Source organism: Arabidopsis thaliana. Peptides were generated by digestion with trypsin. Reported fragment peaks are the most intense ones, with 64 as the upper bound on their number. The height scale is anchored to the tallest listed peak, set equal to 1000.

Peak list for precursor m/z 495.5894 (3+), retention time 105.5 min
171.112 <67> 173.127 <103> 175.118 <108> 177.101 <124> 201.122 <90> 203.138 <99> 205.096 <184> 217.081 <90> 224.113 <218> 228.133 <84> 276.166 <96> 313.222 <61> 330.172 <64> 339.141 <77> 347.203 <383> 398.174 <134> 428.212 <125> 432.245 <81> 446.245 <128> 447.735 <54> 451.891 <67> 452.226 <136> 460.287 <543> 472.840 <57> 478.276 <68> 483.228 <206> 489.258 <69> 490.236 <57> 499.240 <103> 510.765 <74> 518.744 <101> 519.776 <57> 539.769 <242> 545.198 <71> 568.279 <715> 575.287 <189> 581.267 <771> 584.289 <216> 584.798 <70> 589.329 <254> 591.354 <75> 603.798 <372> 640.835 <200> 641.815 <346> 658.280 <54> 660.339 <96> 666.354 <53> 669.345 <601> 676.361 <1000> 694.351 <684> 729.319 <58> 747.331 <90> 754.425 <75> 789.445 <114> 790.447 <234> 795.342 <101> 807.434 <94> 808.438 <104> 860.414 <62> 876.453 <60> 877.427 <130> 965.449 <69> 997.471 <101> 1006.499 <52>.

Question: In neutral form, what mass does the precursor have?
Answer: Multiplying (m/z − 1.00728) by 3 gives a neutral mass of 1483.746 Da.

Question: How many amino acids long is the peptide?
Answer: The peptide is 13 residues long.

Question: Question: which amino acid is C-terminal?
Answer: Leucine or isoleucine (L/I)

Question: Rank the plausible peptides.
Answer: FGLGLHLYHEDAL (very high)

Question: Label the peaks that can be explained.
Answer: 203.138 = y2 | 747.331 = y6 | 860.414 = y7 | 997.471 = y8 | 499.240 = y8^2 | 584.289 = y10^2 | 640.835 = y11^2 | 669.345 = y12^2 | 205.096 = b2 | 519.776 = b9^2 | 641.815 = b11^2 | 729.319 = y6-H2O | 490.236 = y8-H2O^2 | 660.339 = y12-H2O^2 | 575.287 = b10-H2O^2 | 177.101 = a2 | 228.133 = int(GLG) | 545.198 = int(YHED)